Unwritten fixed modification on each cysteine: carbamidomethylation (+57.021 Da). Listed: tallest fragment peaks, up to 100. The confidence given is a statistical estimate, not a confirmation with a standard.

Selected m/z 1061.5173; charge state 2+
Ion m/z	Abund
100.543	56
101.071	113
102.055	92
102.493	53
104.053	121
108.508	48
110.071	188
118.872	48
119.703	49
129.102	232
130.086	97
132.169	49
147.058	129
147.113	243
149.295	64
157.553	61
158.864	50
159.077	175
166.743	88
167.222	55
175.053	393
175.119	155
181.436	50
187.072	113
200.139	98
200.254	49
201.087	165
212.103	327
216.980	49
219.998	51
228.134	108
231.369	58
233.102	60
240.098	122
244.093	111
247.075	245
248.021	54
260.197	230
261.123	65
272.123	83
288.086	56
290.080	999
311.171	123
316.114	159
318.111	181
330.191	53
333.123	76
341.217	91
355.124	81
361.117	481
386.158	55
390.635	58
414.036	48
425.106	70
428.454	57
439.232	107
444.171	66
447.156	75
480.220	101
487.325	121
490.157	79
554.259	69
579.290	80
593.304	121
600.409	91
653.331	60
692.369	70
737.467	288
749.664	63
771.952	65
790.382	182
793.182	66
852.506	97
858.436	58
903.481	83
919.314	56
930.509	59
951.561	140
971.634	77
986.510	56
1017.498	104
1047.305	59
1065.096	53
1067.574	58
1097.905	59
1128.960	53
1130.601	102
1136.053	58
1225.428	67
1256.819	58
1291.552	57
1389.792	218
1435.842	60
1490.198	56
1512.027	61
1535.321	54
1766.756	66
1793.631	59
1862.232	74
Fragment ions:
ion	m/z
y1	147.113
y2	260.197
y4	487.325
y5	600.409
y6	737.467
y8	951.561
y12	1389.792
b1	175.053
b2	290.080
b3	361.117
b4	490.157
y1-18	129.102
y1-17	130.086
a1	147.058
a3	333.123
internal-PNV	311.171
internal-DAE	316.114
internal-LNL	341.217
internal-PNVQ	439.232
internal-DAEQ	444.171
internal-QVDH	480.220
imm Q	101.071
imm E	102.055
imm M	104.053
imm H	110.071
Putative peptide: (carb)-MDAEQDPNVQVDHLNLLK, very strong
Modified residues: carbamylation on the N-terminus | Molecular formula: C89H144N26O32S | Intensity explained: 46% | Cleavages seen: 11 of 17 | Source protein: Nucleobindin-1 (NUCB1, Q02818) | Protein positions: 119-136 | Protein's organism: Homo sapiens | Observed mass: 2121.020 Da | Order not fixed by the main ion series: Q5-D6, P7-Q10, V11-D12, N15-L16

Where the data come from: Sample from Homo sapiens. Sample conditions: clinical group: histologically normal; time: adult; material: monocytes; extract: basic reversed-phase peptide fractionation; method: basic reversed-phase fractionation, LTQ Orbitrap Velos; fraction: 04. The sample was digested using trypsin. The fragments were produced by HCD.